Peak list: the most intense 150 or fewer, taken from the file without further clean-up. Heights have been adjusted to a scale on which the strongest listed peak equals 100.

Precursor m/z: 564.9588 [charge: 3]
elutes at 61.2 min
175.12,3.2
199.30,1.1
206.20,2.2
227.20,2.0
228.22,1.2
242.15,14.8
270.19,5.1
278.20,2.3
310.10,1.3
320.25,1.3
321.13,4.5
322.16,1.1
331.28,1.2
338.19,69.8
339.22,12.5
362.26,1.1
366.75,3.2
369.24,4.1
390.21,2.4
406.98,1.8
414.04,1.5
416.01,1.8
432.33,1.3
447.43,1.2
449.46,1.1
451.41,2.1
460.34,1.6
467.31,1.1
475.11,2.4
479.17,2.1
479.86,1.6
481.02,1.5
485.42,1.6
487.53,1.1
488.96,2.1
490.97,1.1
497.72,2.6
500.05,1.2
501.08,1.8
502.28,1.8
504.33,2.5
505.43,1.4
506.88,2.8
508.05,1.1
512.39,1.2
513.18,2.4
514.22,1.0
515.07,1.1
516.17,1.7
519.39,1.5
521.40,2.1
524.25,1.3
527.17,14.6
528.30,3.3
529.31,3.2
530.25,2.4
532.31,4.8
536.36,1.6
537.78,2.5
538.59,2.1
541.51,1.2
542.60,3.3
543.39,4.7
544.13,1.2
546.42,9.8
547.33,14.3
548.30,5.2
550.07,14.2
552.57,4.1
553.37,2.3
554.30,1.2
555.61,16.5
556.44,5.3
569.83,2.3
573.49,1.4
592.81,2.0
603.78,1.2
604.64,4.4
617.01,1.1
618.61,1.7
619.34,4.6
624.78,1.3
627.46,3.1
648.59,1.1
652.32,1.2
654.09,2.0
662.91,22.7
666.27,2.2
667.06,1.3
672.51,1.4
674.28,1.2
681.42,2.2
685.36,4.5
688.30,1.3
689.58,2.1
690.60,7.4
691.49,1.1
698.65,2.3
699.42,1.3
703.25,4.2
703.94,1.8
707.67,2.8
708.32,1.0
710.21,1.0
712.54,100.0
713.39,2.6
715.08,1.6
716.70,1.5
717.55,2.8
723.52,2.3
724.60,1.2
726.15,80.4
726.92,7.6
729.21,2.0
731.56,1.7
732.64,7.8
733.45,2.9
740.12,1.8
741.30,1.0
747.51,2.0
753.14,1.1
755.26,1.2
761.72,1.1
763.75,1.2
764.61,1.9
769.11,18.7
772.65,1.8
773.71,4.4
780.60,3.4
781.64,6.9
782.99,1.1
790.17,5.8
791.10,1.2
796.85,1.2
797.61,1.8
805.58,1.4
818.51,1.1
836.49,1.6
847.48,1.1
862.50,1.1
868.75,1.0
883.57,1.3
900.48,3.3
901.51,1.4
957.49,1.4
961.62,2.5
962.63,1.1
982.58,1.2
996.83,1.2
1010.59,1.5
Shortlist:
- (cam)-VLVADKYDLSYHGR: 0.35
- something unlisted: 0.65
What each peak is: 175.12 (y1), 242.15 (a2), 270.19 (b2), 532.31 (y4), 569.83 (y9^2), 619.34 (y5), 627.46 (y10^2), 662.91 (b11^2 or y11^2), 712.54 (y12^2), 769.11 (y13^2), 961.62 (b8), 962.63 (b8 M+1)

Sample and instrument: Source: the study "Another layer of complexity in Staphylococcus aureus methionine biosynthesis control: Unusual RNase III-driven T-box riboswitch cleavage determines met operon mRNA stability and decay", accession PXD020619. Biological source: Staphylococcus aureus subsp. aureus str. Newman. Proteolysis: trypsin. Acquired with CID fragmentation. Low-resolution MS/MS; allow 0.5 m/z on fragment masses.